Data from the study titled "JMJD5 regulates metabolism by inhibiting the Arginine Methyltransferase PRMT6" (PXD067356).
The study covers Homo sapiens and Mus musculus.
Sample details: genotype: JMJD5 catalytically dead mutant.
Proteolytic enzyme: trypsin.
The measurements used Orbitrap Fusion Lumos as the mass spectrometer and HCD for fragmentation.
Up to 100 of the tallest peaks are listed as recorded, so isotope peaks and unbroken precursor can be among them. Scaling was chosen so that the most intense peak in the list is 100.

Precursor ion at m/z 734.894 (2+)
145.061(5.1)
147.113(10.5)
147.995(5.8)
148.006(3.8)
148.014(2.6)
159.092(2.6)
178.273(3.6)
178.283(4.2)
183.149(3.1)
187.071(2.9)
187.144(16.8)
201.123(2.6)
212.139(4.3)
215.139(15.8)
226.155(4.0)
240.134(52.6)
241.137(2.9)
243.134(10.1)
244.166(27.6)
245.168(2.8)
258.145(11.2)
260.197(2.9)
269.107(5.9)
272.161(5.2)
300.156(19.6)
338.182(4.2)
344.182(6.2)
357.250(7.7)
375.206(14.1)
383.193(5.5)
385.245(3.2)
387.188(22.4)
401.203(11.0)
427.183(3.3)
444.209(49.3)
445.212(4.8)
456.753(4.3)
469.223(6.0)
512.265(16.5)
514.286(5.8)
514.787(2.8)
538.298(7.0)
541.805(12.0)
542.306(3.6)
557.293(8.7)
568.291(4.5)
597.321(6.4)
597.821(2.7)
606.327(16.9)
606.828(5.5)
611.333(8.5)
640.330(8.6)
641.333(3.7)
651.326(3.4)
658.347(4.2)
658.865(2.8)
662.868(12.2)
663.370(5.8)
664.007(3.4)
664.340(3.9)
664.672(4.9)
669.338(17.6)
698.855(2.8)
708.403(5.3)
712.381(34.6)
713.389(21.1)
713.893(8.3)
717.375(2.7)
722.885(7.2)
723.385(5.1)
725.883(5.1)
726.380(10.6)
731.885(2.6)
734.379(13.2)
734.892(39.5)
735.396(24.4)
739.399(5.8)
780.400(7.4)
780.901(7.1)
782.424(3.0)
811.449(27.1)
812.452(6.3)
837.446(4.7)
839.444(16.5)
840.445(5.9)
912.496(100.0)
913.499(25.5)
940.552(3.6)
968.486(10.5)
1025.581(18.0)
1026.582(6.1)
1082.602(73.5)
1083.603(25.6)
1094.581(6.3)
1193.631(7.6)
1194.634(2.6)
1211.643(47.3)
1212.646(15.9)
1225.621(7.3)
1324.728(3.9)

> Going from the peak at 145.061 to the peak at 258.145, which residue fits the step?
Observed difference: 113.084. Matching residue: leucine or isoleucine (L/I). Residue mass: 113.084.

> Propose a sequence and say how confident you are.
* [+43.0058]-TIEGITVTVHMPK, probability 85%
* another sequence or form, probability 15%

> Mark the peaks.
145.061 b1, 147.113 y1, 187.071 int EG, 187.144 int IT-CO, 201.123 int TV, 215.139 int IT, 226.155 y2-H2O, 240.134 b2-H2O, 241.137 b2-H2O isotope, 243.134 int IE, 244.166 y2, 245.168 y2 isotope, 258.145 b2, 269.107 int HM, 272.161 int GIT, 300.156 int IEG, 338.182 int TVH, 375.206 y3, 387.188 b3, 401.203 int EGIT, 444.209 b4, 445.212 b4 isotope, 456.753 y8^2+, 469.223 int TVHM, 512.265 y4, 541.805 y10^2+, 542.306 y10^2+ isotope, 557.293 b5, 597.321 y11-H2O^2+, 597.821 y11-H2O^2+ isotope, 606.327 y11^2+, 606.828 y11^2+ isotope, 611.333 y5, 640.330 b6-H2O, 641.333 b6-H2O isotope, 658.347 b6, 662.868 y12^2+, 663.370 y12^2+ isotope, 712.381 y6, 713.389 y6 isotope, 725.883 prec-H2O^2+, 726.380 prec-NH3^2+, 734.892 prec^2+, 735.396 prec^2+ isotope, 739.399 b7-H2O, 811.449 y7, 812.452 y7 isotope, 912.496 y8, 913.499 y8 isotope, 1025.581 y9, 1026.582 y9 isotope, 1082.602 y10, 1083.603 y10 isotope, 1094.581 b10, 1193.631 y11-H2O, 1194.634 y11-H2O isotope, 1211.643 y11, 1212.646 y11 isotope, 1225.621 b11, 1324.728 y12

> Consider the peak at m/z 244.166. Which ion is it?
Identity of m/z 244.166: y2 - the last 2 residues (PK), charge 1+.

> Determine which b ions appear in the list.
b1, b2, b3, b4, b5, b6, b10 and b11.

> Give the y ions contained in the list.
y1, y2, y3, y4, y5, y6, y7, y8, y9, y10, y11 and y12.